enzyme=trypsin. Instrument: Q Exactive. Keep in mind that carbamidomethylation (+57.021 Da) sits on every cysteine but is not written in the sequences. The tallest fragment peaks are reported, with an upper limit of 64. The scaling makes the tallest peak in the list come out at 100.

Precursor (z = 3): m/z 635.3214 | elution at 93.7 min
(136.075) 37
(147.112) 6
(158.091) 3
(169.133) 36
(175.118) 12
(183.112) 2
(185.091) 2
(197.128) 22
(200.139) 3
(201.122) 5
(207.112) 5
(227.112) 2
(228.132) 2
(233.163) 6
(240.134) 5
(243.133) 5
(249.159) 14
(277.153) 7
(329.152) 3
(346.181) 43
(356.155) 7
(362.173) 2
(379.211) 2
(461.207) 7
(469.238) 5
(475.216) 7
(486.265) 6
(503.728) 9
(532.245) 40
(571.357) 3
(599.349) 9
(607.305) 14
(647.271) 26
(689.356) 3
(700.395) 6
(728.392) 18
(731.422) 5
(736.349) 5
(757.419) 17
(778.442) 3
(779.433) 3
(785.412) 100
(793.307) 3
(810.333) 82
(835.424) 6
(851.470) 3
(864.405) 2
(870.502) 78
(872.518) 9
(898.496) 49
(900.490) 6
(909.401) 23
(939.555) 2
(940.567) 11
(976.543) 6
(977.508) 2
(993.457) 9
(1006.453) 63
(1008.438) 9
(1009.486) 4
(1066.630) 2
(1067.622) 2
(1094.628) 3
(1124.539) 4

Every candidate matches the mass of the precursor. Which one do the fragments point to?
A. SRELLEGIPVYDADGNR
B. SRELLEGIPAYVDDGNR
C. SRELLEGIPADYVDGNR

It is A, SRELLEGIPVYDADGNR.

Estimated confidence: very strong
Assignments: 175.12 (y1) | 346.18 (y3) | 461.21 (y4) | 532.25 (y5) | 647.27 (y6) | 810.33 (y7) | 909.40 (y8) | 1006.45 (y9) | 503.73 (y9++) | 486.27 (b4) | 599.35 (b5) | 728.39 (b6) | 785.41 (b7) | 898.50 (b8) | 158.09 (y1-NH3) | 329.15 (y3-NH3) | 793.31 (y7-NH3) | 227.11 (b2-NH3) | 356.16 (b3-NH3) | 469.24 (b4-NH3) | 571.36 (a5) | 700.40 (a6) | 757.42 (a7) | 870.50 (a8) | 169.13 (int(PV-CO)) | 197.13 (int(PV)) | 243.13 (int(EL)) | 475.22 (int(PVYD)) | 136.08 (imm Y)